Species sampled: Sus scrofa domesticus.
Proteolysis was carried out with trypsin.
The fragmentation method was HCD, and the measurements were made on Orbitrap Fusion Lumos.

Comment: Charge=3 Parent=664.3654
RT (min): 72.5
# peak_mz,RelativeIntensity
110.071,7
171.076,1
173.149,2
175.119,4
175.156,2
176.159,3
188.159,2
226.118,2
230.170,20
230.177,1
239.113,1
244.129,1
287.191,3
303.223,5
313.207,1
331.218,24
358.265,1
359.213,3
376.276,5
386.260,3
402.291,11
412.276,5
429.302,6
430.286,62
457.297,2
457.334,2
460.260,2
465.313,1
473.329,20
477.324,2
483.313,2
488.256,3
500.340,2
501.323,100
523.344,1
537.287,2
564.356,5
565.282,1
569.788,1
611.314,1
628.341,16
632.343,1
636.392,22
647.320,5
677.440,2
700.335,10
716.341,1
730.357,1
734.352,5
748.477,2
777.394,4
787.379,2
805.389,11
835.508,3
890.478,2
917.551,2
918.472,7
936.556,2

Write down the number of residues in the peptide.
15 residues.

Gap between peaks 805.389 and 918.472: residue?
The gap comes to 113.083. The residue that fits is leucine or isoleucine (L/I), residue mass 113.084.

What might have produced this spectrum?
- [TMT6plex]-TNSDSALHTSALSTK[TMT6plex] (confidence 99%)

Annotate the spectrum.
b1 331.218; tag ion 230.170; b6 805.389; b7 918.472; imm(H) 110.071; b4 647.320; b5 734.352; y3 564.356; a1 303.223; y1 376.276; a6 777.394; y6 835.508; y2 477.324; b6-H2O 787.379; y4 677.440; y7 936.556; a7 890.478; y5 748.477; b5-H2O 716.341; y1-H2O 358.265; b9-H2O++ 569.788

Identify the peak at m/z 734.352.
m/z 734.352, ion b5, the first 5 residues (TNSDS), charge 1+.

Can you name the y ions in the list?
y1, y2, y3, y4, y5, y6 and y7.

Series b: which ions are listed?
b1, b4, b5, b6 and b7.